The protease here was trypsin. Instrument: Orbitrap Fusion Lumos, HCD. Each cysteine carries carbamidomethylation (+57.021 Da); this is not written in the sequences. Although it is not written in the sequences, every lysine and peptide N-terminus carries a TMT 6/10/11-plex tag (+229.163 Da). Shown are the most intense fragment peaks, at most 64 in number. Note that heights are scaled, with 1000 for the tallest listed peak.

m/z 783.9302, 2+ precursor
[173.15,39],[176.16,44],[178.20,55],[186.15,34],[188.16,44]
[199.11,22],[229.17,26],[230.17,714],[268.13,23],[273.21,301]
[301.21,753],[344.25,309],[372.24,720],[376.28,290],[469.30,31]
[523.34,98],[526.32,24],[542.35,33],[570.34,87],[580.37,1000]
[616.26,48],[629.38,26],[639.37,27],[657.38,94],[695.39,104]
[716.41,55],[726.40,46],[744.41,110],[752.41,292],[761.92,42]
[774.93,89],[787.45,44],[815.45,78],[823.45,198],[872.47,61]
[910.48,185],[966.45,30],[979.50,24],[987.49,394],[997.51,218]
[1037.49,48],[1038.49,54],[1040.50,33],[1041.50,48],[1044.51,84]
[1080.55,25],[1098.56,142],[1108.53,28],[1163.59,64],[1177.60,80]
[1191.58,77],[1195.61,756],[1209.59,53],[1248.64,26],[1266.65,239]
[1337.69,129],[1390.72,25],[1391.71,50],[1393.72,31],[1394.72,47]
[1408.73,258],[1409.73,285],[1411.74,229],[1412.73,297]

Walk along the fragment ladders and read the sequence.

With m/z 783.9302 and charge 2+, the precursor has a neutral mass of 1565.846 Da.

Here is the y series, read from the C-terminus and starting from water plus a proton (19.018):
y1 376.28: +357.26 = K(+229.16)
y2 523.34: +147.06 = F
y3 580.37: +57.03 = G
y4 695.39: +115.02 = D
y5 752.41: +57.02 = G
y6 823.45: +71.04 = A
y7 910.48: +87.03 = S
y8 997.51: +87.03 = S
y9 1098.56: +101.05 = T
y10 1195.61: +97.05 = P
y11 1266.65: +71.04 = A
MH+ exceeds the last y ion by 300.20, corresponding to A with the terminal +229.16

With a proton (1.007) as the starting point, the b ladder from the N-terminus reads:
b1 301.21: +300.20 = A with the terminal +229.16
b2 372.24: +71.03 = A
b3 469.30: +97.06 = P
b4 570.34: +101.04 = T
b5 657.38: +87.04 = S
b6 744.41: +87.03 = S
b7 815.45: +71.04 = A
b8 872.47: +57.02 = G
b9 987.49: +115.02 = D
b10 1044.51: +57.02 = G
b11 1191.58: +147.07 = F
Remaining mass between the last b ion and MH+ - H2O: 357.26 = K(+229.16)

With a calculated mass of 1565.846 Da, AAPTSSAGDGFK is the matched peptide.

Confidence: 0.99
Assigned peaks:
580.37  y3
1195.61  y10
301.21  b1
372.24  b2
230.17  intact tag
987.49  b9
344.25  a2
273.21  a1
752.41  y5
376.28  y1
1266.65  y11
997.51  y8
823.45  y6
910.48  y7
1098.56  y9
744.41  b6
695.39  y4
523.34  y2
657.38  b5
774.93  p-H2O^2
570.34  b4
1044.51  b10
1177.60  y10-H2O
815.45  b7
1191.58  b11
1163.59  a11
872.47  b8
716.41  a6
726.40  b6-H2O
787.45  a7
542.35  a4
469.30  b3
639.37  b5-H2O
629.38  a5
1248.64  y11-H2O
1080.55  y9-H2O
979.50  y8-H2O
199.11  internal PT